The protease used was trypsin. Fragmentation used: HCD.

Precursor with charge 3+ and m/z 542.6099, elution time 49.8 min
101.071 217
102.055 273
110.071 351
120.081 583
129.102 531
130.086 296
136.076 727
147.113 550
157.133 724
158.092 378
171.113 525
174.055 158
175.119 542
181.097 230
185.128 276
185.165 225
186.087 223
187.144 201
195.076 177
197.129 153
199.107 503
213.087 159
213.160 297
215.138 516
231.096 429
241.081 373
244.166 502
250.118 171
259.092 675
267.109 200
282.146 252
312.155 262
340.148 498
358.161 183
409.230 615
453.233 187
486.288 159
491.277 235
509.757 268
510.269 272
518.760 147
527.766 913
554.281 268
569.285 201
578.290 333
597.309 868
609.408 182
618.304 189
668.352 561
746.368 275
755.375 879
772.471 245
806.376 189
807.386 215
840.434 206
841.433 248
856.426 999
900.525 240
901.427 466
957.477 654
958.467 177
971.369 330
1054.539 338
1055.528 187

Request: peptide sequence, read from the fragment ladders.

Precursor (3+) at m/z 542.6099: neutral mass 1624.808 Da.

y series, reading in from the C-terminus, initial value water plus a proton (19.018):
y1 175.119: +156.101 = R
y3 409.230: +234.111 = possibly A + Y, or F + S, or H + P
y4 510.269: +101.039 = T
y5 597.309: +87.040 = S
y6 668.352: +71.043 = A
y7 755.375: +87.023 = S
y8 856.426: +101.051 = T
y9 957.477: +101.051 = T
y10 1054.539: +97.062 = P
Delta mass, final y ion to intact peptide (MH+): 571.28 = a gap of unknown composition

From a start of one proton (1.007), the b ions read from the N-terminal end:
b2 259.092: +258.085 = a gap consistent with E + E
b3 358.161: +99.069 = V
b? 958.467: +600.306 = a gap of unknown composition

From b 358.161, y 1054.539 and the neutral mass: 214.12 = possibly L/I + T

Result: [258.085]V[214.12]PTTSAST[234.111]R, incomplete where a mass is shown.

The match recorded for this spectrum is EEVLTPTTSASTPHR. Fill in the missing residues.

The gap of 258.085 is EE, calculated 258.085.
The gap of 214.12 is LT, calculated 214.132.
The gap of 234.111 is PH, calculated 234.112.
Its calculated mass is 1624.806 Da, and the precursor gives 1624.808.

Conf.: near certain
Peak annotations: [(102.055, "a_1"), (110.071, "imm. H"), (158.092, "y_1-NH3"), (171.113, "internal TP-CO"), (175.119, "y_1"), (181.097, "internal TP-H2O"), (185.165, "internal VL-CO"), (187.144, "internal LT-CO"), (197.129, "internal LT-H2O"), (199.107, "internal TP"), (213.160, "internal VL"), (215.138, "internal LT"), (231.096, "a_2"), (241.081, "b_2-H2O"), (259.092, "b_2"), (340.148, "b_3-H2O"), (358.161, "b_3"), (409.230, "y_3"), (453.233, "b_4-H2O"), (510.269, "y_4"), (518.760, "y_10-H2O++"), (527.766, "y_10++"), (554.281, "b_5-H2O"), (569.285, "y_11-H2O++"), (578.290, "y_11++"), (597.309, "y_5"), (668.352, "y_6"), (755.375, "y_7"), (856.426, "y_8"), (957.477, "y_9"), (958.467, "b_9"), (1054.539, "y_10")]
Likely also present: NAQYHLLVK, charge 2, m/z 543.31; its peaks: y_1 147.113, b_2 186.087, y_5 609.408, y_6 772.471, b_7 840.434, y_7 900.525